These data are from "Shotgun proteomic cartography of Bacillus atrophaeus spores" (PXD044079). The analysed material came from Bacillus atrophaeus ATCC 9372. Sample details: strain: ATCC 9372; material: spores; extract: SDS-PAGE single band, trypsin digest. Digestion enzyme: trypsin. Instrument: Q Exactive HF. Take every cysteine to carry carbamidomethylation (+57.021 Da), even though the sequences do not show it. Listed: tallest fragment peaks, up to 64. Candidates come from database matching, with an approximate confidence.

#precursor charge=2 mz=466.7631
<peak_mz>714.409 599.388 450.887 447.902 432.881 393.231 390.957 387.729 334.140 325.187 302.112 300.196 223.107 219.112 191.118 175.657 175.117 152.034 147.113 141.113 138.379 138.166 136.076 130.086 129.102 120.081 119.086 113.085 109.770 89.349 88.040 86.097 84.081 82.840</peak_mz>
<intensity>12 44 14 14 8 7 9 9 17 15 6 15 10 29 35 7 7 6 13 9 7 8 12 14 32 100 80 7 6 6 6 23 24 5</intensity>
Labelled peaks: 147.113 y1 +K | 599.388 y5 | 300.196 y5^2 | 714.409 y6 +D | 393.231 y7^2 +A | 219.112 b2 +FA | 334.140 b3 +D | 129.102 y1-H2O | 130.086 y1-NH3 | 191.118 a2 | 325.187 int. PVQ | 84.081 Imm-K-NH3 | 88.040 Imm-D | 120.081 Imm-F
Candidate: FADPVQKK
Confidence in the match: 99%
Lower-ranked matches: none close
PTMs: none
Molecular formula: C43H69N11O12
Matched intensity: 59%
Bonds covered: 4 of 7
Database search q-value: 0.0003
Protein match: Glucose-1-dehydrogenase (BATR1942_20675, A0ABM5M4J9)
Location: 200-207
Residues whose order the peaks leave open: P4-K7